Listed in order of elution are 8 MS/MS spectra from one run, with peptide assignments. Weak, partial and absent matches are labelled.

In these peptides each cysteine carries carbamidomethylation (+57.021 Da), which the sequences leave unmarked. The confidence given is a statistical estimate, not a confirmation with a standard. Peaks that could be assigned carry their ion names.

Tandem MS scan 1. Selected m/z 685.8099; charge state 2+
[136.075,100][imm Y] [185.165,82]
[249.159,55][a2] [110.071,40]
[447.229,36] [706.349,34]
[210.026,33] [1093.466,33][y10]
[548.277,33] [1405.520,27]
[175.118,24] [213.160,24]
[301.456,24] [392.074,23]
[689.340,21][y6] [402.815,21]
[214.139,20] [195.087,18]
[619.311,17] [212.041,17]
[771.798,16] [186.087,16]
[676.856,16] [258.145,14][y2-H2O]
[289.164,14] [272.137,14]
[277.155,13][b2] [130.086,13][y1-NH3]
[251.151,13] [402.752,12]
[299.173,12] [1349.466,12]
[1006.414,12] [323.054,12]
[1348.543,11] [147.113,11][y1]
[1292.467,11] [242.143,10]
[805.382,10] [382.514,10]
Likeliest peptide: LYSSDDGLNEEK as its M+1 isotope - leaning, 80% / something else - doubtful, 20%
Observed mass: 1369.605 Da (M+1 peak)

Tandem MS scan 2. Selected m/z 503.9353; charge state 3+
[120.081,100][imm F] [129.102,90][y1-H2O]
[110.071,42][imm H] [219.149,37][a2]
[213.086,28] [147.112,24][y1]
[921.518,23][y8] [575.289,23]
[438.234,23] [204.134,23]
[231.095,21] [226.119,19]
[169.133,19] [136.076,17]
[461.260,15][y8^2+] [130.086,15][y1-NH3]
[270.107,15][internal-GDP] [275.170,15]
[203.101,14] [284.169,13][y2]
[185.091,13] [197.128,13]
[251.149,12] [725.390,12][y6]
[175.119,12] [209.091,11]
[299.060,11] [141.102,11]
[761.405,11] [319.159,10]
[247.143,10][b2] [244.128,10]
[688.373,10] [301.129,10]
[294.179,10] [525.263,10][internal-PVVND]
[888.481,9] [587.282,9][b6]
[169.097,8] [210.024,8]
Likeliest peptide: FVGDPAPVVNDIHK as its M+2 isotope - leaning, 80% / something else - doubtful, 20%
Observed mass: 1508.784 Da (M+2 peak)

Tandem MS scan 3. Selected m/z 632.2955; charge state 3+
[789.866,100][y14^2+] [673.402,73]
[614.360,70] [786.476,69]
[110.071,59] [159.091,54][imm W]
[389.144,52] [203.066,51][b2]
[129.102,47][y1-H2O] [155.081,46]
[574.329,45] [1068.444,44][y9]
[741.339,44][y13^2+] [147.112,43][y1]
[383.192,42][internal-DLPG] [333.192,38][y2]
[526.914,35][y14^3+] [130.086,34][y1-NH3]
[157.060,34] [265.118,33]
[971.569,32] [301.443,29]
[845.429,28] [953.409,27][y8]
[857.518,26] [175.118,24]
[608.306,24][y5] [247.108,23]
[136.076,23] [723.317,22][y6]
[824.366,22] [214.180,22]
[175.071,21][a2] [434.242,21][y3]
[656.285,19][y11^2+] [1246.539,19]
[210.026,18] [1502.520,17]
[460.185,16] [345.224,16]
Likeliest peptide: SDLPGLDKDTEDSSTWK as its M+1 isotope - confident, 99%
Modifications: none | Monoisotopic mass: 1892.8640 Da | Observed mass: 1893.865 Da (M+1 peak) | Order not shown by the fragments: S1-D2, G5-L6, D7-K8, T10-E11

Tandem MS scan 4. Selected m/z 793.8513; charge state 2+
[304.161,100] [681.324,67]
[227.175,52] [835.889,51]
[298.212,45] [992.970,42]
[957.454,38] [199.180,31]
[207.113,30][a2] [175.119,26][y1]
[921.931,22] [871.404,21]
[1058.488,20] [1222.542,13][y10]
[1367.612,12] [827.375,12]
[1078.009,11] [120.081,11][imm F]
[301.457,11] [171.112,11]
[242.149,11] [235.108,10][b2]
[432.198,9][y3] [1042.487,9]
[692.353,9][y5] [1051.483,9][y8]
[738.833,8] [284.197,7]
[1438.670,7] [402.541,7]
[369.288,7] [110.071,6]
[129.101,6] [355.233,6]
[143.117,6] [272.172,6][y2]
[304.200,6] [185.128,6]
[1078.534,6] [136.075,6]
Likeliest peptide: SFEGNEETFLCPR as its M+1 isotope - fairly confident, 90%
Modifications: only the fixed ones | Monoisotopic mass: 1584.6879 Da | Observed mass: 1585.688 Da (M+1 peak) | Order not shown by the fragments: S1-F2, G4-N5, E6-T8, F9-L10

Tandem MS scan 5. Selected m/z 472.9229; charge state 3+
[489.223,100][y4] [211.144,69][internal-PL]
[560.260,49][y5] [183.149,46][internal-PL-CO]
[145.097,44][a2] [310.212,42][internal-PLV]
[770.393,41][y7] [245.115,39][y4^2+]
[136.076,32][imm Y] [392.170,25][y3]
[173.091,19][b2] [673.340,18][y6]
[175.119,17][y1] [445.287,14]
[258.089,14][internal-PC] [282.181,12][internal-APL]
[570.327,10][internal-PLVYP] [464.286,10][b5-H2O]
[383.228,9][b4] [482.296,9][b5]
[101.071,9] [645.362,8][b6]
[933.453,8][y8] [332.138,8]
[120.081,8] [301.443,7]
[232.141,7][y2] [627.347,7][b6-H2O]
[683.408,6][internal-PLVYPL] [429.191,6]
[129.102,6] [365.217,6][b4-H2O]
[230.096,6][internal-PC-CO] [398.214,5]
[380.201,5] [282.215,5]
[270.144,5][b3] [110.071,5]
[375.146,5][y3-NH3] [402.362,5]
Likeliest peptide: TAPLVYPLAPCGR as its M+2 isotope - confident, 99%
Modifications: only the fixed ones | Monoisotopic mass: 1413.7439 Da | Protein match: IgG heavy chain (IGHG, L8B0T7) | Protein positions: 152-164 | Observed mass: 1415.747 Da (M+2 peak) | Order not shown by the fragments: T1-A2

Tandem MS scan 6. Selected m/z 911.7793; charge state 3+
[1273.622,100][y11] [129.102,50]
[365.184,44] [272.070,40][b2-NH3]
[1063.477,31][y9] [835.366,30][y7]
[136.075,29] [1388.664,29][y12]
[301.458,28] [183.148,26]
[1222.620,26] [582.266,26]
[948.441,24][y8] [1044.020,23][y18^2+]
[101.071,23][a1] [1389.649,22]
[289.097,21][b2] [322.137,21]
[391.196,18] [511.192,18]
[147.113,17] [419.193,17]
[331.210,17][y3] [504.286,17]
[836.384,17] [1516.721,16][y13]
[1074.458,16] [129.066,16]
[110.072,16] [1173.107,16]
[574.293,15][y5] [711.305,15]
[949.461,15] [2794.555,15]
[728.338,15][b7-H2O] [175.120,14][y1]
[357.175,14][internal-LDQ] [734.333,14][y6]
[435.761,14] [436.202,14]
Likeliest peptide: QCVGTVTLDQIKDPLDITCNEGVR as its M+2 isotope - tentative, 60% / QCVGTVTLDQ(deam)IKDPLDITCNEGVR as its M+1 isotope - doubtful, 30%
Observed mass: 2732.316 Da (M+2 peak)

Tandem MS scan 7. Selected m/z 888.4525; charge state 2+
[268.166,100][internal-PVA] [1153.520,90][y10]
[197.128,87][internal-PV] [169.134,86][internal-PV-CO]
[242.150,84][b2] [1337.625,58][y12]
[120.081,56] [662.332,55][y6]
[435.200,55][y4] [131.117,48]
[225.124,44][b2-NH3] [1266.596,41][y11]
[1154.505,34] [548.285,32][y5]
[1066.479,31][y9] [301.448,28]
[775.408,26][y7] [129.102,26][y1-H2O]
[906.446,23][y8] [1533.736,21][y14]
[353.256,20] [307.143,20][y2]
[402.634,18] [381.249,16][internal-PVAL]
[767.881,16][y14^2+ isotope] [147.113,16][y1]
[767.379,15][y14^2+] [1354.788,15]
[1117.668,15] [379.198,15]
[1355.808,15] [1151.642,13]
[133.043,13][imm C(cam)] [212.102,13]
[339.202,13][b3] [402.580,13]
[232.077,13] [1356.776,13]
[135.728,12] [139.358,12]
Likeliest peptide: LQPVALSCMLNIGACK as its M+1 isotope - confident, 99%
Modifications: only the fixed ones | Monoisotopic mass: 1773.8940 Da | Protein match: Peptidyl-prolyl cis-trans isomerase D (PPID, A0A4X1TWD6) | Protein positions: 268-283 | Observed mass: 1774.890 Da (M+1 peak) | Order not shown by the fragments: L1-Q2, G13-A14

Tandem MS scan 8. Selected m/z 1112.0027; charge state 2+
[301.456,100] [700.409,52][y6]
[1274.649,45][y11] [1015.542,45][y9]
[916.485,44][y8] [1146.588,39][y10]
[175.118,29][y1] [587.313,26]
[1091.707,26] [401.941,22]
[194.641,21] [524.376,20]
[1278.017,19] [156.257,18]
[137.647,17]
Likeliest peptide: GDVCQDCIQMVTDLQNAVR as its M+1 isotope - fairly confident, 90%
Modifications: only the fixed ones | Monoisotopic mass: 2220.9926 Da | Observed mass: 2221.991 Da (M+1 peak) | Order not shown by the fragments: G1-I8, T12-D13, L14-V18

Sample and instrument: Material from Sus scrofa domesticus was analysed. Digestion enzyme: trypsin. Note that the data were acquired on Q Exactive HF with HCD fragmentation.